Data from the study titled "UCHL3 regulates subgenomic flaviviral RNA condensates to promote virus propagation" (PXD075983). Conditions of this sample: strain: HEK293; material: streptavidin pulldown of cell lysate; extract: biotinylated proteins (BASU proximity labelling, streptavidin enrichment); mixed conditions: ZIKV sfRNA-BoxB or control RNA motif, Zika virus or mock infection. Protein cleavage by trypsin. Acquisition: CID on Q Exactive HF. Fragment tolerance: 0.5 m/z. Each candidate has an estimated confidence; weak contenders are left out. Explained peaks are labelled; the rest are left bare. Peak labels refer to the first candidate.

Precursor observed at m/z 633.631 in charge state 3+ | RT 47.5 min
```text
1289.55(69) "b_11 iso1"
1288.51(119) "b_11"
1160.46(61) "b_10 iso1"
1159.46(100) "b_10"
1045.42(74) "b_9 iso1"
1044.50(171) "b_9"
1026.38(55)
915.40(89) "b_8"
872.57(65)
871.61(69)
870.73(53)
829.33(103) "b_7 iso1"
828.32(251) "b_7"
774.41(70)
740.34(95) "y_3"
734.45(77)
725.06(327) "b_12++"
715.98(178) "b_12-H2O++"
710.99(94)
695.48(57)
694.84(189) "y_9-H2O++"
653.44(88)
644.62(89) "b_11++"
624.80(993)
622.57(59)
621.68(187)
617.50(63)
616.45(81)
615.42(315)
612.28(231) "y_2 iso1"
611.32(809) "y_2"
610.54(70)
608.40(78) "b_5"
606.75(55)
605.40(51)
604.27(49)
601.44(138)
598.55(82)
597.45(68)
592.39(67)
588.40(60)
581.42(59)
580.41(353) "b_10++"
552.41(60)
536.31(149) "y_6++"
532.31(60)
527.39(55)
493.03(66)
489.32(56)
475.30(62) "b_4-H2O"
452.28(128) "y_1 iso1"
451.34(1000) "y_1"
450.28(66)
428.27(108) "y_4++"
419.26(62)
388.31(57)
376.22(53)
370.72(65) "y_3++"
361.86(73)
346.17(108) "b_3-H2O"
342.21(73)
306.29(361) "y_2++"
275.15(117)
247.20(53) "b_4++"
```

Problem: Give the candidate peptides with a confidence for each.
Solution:
1. IIHEDGYSEDEC[Carbamidomethyl]K[TMTpro] (0.99)

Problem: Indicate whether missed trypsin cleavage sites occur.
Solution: No.

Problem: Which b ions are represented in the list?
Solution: b4, b5, b7, b8, b9, b10, b11 and b12.

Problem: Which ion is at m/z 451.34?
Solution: m/z 451.34 is y_1: the last residue (K), charge 1+.